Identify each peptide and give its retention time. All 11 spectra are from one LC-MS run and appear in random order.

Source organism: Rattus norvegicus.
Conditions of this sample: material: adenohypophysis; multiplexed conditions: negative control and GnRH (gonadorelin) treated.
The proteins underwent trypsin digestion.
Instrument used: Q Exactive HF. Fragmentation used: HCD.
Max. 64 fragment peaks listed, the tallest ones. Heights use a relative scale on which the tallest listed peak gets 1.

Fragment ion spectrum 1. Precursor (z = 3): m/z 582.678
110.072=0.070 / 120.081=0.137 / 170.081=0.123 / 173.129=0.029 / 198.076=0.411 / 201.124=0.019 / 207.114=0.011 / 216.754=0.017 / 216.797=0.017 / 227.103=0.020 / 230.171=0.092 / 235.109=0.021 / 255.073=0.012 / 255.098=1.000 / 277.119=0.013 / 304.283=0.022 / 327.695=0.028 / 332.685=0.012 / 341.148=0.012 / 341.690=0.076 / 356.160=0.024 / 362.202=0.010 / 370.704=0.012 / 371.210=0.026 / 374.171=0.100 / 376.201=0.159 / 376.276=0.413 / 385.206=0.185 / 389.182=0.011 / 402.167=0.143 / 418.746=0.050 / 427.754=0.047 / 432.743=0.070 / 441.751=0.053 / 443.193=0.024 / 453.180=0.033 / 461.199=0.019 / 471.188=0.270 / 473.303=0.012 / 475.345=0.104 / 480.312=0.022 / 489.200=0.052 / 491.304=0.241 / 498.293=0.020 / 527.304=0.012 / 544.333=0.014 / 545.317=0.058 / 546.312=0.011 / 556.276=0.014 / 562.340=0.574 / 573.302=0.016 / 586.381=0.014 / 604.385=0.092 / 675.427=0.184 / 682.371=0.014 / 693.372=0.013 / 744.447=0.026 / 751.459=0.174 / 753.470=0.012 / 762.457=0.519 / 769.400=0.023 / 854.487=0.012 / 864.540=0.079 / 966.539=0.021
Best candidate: [TMT6plex]-DVTHSIIFEVK[TMT6plex], probability 99%
Explained peaks: {"110.072": "immonium H", "120.081": "immonium F", "230.171": "cleaved tag", "332.685": "b4-H2O++", "341.690": "b4++", "376.201": "b5-H2O++", "376.276": "y1", "385.206": "b5++", "432.743": "b6-H2O++", "441.751": "b6++", "475.345": "y2", "480.312": "y6-H2O++", "498.293": "b7++", "527.304": "b3-H2O", "545.317": "b3", "586.381": "y3-H2O", "604.385": "y3", "682.371": "b4", "751.459": "y4", "769.400": "b5", "864.540": "y5"}
Recorded at 44.9 min

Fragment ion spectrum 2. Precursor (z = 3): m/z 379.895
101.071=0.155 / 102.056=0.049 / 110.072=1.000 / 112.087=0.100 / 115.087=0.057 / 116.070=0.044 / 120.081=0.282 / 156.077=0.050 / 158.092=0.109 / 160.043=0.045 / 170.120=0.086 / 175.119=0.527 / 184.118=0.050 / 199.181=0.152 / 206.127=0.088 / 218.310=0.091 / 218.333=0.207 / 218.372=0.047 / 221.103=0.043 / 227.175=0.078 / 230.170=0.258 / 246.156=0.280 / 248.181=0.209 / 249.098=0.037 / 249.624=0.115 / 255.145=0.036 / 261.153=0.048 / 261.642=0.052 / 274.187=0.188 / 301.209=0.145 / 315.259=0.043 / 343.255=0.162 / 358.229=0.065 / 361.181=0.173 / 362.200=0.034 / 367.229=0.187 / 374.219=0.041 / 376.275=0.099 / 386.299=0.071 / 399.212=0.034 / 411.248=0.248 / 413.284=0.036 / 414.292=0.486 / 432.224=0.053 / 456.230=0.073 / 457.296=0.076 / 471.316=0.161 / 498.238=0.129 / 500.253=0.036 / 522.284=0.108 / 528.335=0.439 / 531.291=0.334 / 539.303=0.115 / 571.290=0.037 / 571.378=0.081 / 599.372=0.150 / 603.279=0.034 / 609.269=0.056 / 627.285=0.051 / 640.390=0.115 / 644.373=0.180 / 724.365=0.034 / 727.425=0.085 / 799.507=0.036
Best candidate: [TMT6plex]-LAGGAQHVR, probability 99%
Explained peaks: {"101.071": "immonium Q", "110.072": "immonium H", "112.087": "immonium R-NH3", "158.092": "y1-NH3", "175.119": "y1", "206.127": "y3++", "230.170": "cleaved tag", "261.642": "y4-NH3++", "274.187": "y2", "315.259": "a1", "343.255": "b1", "374.219": "parent-NH3+++", "386.299": "a2", "411.248": "y3", "414.292": "b2", "471.316": "b3", "522.284": "y4-NH3", "528.335": "b4", "539.303": "y4", "571.378": "a5", "599.372": "b5", "727.425": "b6"}
Recorded at 11.6 min

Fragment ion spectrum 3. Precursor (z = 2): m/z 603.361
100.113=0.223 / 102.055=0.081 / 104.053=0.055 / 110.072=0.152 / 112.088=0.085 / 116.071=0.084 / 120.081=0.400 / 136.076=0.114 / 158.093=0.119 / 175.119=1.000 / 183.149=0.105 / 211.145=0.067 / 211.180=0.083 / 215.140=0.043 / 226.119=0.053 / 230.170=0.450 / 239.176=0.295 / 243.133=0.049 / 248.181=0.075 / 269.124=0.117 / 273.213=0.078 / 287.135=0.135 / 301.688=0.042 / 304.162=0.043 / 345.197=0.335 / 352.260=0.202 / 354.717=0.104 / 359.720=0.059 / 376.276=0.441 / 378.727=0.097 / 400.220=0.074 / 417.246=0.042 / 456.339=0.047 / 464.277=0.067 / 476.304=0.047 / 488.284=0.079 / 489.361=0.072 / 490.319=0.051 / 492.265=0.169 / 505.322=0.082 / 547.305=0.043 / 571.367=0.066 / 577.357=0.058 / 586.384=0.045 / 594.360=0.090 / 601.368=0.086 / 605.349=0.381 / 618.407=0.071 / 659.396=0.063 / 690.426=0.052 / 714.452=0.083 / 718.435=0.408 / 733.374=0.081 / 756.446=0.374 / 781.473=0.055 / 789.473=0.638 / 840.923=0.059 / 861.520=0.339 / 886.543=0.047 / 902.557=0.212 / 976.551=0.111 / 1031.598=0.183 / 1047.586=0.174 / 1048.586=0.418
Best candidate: [TMT6plex]-DFILAIER, probability 90%; alternatively [TMT6plex]-DFLLALER, probability 5%
I/L variants: identical fragment masses.
Explained peaks, taking the likeliest candidate: {"102.055": "immonium E", "112.088": "immonium R-NH3", "120.081": "immonium F", "158.093": "y1-NH3", "175.119": "y1", "215.140": "int IE-CO", "230.170": "cleaved tag", "243.133": "int IE", "287.135": "y2-NH3", "304.162": "y2", "345.197": "b1", "400.220": "y3-NH3", "417.246": "y3", "488.284": "y4", "492.265": "b2", "577.357": "a3", "594.360": "parent-H2O++", "601.368": "y5", "605.349": "b3", "714.452": "y6", "718.435": "b4", "789.473": "b5", "861.520": "y7", "902.557": "b6", "1031.598": "b7"}
Recorded at 48.9 min

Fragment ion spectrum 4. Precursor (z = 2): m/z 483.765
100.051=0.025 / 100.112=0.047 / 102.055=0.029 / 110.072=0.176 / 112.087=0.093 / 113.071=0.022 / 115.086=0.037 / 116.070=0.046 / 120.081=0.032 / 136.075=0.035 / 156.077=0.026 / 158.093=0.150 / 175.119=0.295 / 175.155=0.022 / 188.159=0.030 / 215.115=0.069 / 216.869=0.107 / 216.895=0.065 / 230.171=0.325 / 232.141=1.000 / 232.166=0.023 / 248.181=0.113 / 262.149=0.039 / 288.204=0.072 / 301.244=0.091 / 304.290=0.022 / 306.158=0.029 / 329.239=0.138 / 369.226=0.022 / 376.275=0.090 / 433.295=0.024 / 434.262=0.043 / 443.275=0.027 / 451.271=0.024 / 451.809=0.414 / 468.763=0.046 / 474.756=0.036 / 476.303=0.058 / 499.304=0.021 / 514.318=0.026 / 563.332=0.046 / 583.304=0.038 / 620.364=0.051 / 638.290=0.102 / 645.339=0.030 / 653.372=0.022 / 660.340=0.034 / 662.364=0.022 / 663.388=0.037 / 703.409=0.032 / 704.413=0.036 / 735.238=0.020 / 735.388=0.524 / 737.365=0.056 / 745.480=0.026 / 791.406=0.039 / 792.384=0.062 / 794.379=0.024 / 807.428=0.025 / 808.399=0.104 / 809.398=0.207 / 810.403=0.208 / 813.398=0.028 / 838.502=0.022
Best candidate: [TMT6plex]-VFSGDGR, probability 98%
Explained peaks: {"112.087": "immonium R-NH3", "120.081": "immonium F", "158.093": "y1-NH3", "175.119": "y1", "215.115": "y2-NH3", "230.171": "cleaved tag", "232.141": "y2", "301.244": "a1", "329.239": "b1", "474.756": "parent-H2O++", "476.303": "b2", "620.364": "b4", "638.290": "y6", "735.388": "b5"}
Recorded at 20.1 min

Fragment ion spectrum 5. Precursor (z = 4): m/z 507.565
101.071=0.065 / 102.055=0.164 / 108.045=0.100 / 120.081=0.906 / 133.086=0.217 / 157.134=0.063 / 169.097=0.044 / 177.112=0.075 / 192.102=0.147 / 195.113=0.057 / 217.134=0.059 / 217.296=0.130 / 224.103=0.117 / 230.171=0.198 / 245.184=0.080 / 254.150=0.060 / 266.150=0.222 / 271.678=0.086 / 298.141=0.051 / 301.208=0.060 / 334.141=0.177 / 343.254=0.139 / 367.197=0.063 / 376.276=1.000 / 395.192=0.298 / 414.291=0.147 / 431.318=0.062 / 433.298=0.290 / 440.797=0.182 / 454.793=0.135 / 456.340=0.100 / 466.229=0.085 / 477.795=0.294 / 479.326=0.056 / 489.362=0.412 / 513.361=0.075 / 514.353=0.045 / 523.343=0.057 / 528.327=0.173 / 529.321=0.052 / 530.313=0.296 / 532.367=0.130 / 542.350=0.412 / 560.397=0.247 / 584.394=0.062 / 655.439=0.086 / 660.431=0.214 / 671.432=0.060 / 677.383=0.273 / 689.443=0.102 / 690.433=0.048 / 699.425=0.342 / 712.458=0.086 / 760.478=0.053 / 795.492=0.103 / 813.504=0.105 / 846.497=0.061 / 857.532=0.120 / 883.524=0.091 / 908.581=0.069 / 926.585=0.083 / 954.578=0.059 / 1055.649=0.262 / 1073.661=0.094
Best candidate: [TMT6plex]-ALQLGTLFPPAEALK[TMT6plex], probability 99%
Explained peaks: {"101.071": "immonium Q", "102.055": "immonium E", "120.081": "immonium F", "169.097": "int PA", "195.113": "int PP", "230.171": "cleaved tag", "245.184": "y2++", "266.150": "int PPA", "298.141": "int PAE", "301.208": "b1", "376.276": "y1", "395.192": "int PPAE", "414.291": "b2", "466.229": "int PPAEA", "477.795": "y7++", "489.362": "y2", "514.353": "a3", "542.350": "b3", "560.397": "y3", "655.439": "b4", "671.432": "y4-H2O", "689.443": "y4", "712.458": "b5", "760.478": "y5", "795.492": "b6-H2O", "813.504": "b6", "857.532": "y6", "908.581": "b7-H2O", "926.585": "b7", "954.578": "y7", "1055.649": "b8-H2O", "1073.661": "b8"}
Recorded at 52.8 min

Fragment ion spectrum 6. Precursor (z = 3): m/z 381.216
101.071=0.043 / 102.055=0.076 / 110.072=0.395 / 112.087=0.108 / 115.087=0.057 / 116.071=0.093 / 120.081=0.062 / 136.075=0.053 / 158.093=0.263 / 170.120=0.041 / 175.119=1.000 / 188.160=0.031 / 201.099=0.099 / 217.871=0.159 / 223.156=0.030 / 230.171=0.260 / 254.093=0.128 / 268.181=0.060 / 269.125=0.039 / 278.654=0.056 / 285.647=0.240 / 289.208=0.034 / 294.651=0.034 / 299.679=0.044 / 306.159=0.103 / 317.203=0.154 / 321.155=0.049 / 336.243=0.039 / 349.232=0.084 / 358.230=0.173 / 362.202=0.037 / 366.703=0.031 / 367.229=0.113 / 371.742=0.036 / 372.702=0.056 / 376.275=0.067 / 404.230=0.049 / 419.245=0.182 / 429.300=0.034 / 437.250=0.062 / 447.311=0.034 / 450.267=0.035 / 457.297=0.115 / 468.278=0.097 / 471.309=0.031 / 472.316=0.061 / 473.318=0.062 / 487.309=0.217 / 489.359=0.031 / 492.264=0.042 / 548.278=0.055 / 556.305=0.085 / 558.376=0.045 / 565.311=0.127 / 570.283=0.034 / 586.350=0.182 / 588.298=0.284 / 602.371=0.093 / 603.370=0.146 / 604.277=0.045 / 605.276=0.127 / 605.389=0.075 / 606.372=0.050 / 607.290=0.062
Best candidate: [TMT6plex]-QVEHIMR, probability 95%
Explained peaks: {"101.071": "immonium Q", "102.055": "immonium E", "110.072": "immonium H", "112.087": "immonium R-NH3", "158.093": "y1-NH3", "175.119": "y1", "230.171": "cleaved tag", "278.654": "y4++", "306.159": "y2", "358.230": "b1", "362.202": "b4++", "419.245": "y3", "429.300": "a2", "457.297": "b2", "556.305": "y4", "586.350": "b3"}
Recorded at 15.9 min

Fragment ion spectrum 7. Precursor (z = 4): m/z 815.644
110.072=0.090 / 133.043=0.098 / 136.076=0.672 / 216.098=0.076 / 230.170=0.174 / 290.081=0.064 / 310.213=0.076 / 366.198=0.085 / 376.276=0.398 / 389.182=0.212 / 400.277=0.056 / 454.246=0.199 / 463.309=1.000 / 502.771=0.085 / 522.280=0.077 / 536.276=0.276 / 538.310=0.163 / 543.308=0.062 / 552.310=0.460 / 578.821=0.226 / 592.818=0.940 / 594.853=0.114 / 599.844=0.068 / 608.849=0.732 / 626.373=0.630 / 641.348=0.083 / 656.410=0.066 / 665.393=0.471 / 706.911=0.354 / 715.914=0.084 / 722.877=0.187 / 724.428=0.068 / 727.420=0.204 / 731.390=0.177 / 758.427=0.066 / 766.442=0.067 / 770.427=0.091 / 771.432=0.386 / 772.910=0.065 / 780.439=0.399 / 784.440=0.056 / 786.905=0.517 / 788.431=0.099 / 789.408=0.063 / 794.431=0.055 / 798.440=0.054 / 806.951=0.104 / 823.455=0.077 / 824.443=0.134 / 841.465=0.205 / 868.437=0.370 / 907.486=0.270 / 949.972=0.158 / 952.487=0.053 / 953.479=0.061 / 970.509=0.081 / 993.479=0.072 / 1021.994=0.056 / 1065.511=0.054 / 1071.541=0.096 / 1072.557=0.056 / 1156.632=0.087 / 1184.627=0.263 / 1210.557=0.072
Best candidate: [TMT6plex]-TREDGPWIPYQYYSGSC[Carbamidomethyl]ENTYSK[TMT6plex], probability 99%
Explained peaks: {"133.043": "immonium C(cam)", "136.076": "immonium Y", "216.098": "int NT", "230.170": "cleaved tag", "290.081": "int C[Carbamidomethyl]E", "366.198": "b4++", "376.276": "y1", "389.182": "int PYQ", "454.246": "int GPWI", "463.309": "y2", "536.276": "b7++", "592.818": "b8++", "626.373": "y3", "641.348": "b9++", "722.877": "b10++", "727.420": "y4", "731.390": "b4", "786.905": "b11++", "823.455": "y5-H2O", "824.443": "y5-NH3", "841.465": "y5", "868.437": "b12++", "949.972": "b13++", "952.487": "y6-H2O", "953.479": "y6-NH3", "970.509": "y6", "993.479": "b14++", "1021.994": "b15++", "1065.511": "b16++", "1071.541": "b7", "1156.632": "a8", "1184.627": "b8"}
Recorded at 43.1 min

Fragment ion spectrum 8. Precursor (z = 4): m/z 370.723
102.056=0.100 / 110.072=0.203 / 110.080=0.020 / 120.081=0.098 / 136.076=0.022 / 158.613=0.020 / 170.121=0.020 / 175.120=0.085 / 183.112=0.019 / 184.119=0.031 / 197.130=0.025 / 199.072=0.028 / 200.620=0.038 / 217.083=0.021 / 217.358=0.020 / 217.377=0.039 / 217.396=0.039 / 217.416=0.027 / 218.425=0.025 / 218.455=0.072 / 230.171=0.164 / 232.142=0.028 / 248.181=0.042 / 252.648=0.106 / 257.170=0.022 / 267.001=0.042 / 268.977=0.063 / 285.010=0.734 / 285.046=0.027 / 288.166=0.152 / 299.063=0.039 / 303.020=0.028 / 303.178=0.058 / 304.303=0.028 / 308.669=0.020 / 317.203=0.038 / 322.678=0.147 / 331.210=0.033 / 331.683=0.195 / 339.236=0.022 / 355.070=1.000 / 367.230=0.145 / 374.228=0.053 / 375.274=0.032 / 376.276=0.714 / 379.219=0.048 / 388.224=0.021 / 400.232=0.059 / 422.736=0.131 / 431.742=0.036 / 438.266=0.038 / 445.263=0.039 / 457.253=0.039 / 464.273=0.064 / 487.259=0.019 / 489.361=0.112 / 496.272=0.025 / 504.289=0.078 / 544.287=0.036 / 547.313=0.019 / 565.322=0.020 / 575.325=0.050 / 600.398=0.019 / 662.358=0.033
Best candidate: [TMT6plex]-HHASISELK[TMT6plex], probability 99%
Explained peaks: {"102.056": "immonium E", "110.072": "immonium H", "184.119": "b1++", "230.171": "cleaved tag", "252.648": "b2++", "288.166": "b3++", "322.678": "b4-H2O++", "331.683": "b4++", "339.236": "a1", "367.230": "b1", "376.276": "y1", "379.219": "b5-H2O++", "388.224": "b5++", "422.736": "b6-H2O++", "431.742": "b6++", "487.259": "b7-H2O++", "489.361": "y2", "504.289": "b2", "575.325": "b3", "600.398": "y3-H2O", "662.358": "b4"}
Recorded at 17.4 min

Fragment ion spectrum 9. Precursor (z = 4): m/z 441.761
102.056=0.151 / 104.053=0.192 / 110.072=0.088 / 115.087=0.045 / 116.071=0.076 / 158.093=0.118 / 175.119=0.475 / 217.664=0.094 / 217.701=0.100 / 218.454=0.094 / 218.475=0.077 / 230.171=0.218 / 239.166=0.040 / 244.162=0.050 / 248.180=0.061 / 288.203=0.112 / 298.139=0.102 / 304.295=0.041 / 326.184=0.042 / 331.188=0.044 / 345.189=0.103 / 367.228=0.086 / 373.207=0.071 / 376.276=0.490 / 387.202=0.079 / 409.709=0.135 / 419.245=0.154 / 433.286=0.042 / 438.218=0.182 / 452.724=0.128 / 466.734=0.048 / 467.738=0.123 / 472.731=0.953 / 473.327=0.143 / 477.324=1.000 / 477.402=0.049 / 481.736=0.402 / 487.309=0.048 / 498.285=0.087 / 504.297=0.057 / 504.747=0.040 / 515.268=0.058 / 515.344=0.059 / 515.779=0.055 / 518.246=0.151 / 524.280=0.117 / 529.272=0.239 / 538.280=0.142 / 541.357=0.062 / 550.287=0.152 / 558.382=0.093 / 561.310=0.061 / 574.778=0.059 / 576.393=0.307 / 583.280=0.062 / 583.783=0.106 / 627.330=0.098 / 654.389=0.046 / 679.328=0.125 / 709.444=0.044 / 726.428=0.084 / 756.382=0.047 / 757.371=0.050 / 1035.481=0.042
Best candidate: [TMT6plex]-HHGQEGSILVTK[TMT6plex], probability 99%
Explained peaks: {"102.056": "immonium E", "110.072": "immonium H", "230.171": "cleaved tag", "239.166": "y2++", "345.189": "b4++", "367.228": "b1", "376.276": "y1", "409.709": "b5++", "438.218": "b6++", "472.731": "b7-H2O++", "477.324": "y2", "481.736": "b7++", "529.272": "b8-H2O++", "538.280": "b8++", "558.382": "y3-H2O", "561.310": "b3", "576.393": "y3"}
Probably mixed in: [TMT6plex]-REEEMMIR (3+, m/z 441.56): y1 175.119, y2 288.203, y3 419.245, y4 550.287, y5 679.328, b6 1035.481
Recorded at 19.5 min

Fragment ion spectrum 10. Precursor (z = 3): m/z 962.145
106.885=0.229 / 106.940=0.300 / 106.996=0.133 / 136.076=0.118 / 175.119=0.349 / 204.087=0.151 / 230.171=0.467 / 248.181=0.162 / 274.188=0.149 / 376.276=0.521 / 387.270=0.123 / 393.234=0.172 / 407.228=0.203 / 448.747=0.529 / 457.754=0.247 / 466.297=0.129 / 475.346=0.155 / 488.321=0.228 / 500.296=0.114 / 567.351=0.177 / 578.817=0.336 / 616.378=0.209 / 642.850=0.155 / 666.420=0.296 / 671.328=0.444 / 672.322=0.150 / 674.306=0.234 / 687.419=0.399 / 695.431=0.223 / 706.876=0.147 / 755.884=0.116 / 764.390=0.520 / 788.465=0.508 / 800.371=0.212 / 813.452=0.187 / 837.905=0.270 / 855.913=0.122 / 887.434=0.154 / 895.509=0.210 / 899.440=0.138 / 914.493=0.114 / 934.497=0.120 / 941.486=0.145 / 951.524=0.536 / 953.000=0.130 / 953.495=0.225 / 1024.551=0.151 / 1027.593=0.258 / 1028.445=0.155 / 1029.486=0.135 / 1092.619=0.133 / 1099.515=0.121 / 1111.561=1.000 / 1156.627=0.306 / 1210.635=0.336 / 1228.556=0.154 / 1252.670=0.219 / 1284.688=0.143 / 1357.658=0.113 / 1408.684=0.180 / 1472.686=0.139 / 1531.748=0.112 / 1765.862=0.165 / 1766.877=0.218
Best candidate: [TMT6plex]-VHTVM[Oxidation]TLEQQDM[Oxidation]VC[Carbamidomethyl]YTAQTLVR, probability 99%
Explained peaks: {"136.076": "immonium Y", "175.119": "y1", "230.171": "cleaved tag", "274.188": "y2", "387.270": "y3", "407.228": "b5++", "448.747": "b6-H2O++", "457.754": "b6++", "466.297": "b2", "488.321": "y4", "567.351": "b3", "578.817": "b8++", "616.378": "y5", "642.850": "b9++", "666.420": "b4", "687.419": "y6", "706.876": "b10++", "755.884": "b11-NH3++", "764.390": "b11++", "788.465": "y7", "813.452": "b5", "837.905": "b12++", "855.913": "y14-H2O++", "887.434": "b13++", "914.493": "b6", "934.497": "y8-NH3", "951.524": "y8", "1027.593": "b7", "1099.515": "b16++", "1111.561": "y9", "1156.627": "b8", "1210.635": "y10", "1284.688": "b9", "1357.658": "y11", "1408.684": "y12-CH4SO", "1472.686": "y12"}
Probably mixed in: [TMT6plex]-YYDEVEAEGYVK[TMT6plex] (2+, m/z 962.00): y1 376.276, y2 475.346, b3 671.328, y4 695.431, b4 800.371, y6 895.509, b5 899.440, y7 1024.551, b8 1228.556, y9 1252.670
Recorded at 39.5 min

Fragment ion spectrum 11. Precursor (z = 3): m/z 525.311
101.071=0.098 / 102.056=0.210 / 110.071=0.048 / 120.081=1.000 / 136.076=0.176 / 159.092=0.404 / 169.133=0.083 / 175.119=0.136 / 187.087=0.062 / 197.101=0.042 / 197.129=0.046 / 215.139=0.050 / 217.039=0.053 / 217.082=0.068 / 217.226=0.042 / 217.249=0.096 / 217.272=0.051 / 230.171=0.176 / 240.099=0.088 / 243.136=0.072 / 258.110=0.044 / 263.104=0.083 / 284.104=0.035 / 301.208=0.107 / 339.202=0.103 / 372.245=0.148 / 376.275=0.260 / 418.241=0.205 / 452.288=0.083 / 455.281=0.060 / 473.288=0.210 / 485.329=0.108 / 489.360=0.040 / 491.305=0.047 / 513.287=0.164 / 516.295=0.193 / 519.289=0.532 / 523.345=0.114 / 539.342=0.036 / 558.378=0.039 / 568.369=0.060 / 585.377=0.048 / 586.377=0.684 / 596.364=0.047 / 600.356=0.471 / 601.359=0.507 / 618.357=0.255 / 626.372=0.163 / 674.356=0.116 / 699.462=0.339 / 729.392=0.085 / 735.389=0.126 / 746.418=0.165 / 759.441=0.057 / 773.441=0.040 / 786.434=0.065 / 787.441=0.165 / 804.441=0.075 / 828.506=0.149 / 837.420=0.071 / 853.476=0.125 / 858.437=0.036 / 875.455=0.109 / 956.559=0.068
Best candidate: [TMT6plex]-AATLLEQVTGSVR, probability 99%
Explained peaks: {"101.071": "immonium Q", "102.056": "immonium E", "175.119": "y1", "230.171": "cleaved tag", "301.208": "b1", "372.245": "b2", "418.241": "y4", "455.281": "b3-H2O", "473.288": "b3", "519.289": "y5", "558.378": "a4", "568.369": "b4-H2O", "586.377": "b4", "618.357": "y6", "699.462": "b5", "729.392": "y7-NH3", "746.418": "y7", "828.506": "b6", "858.437": "y8-NH3", "875.455": "y8", "956.559": "b7"}
Recorded at 47.6 min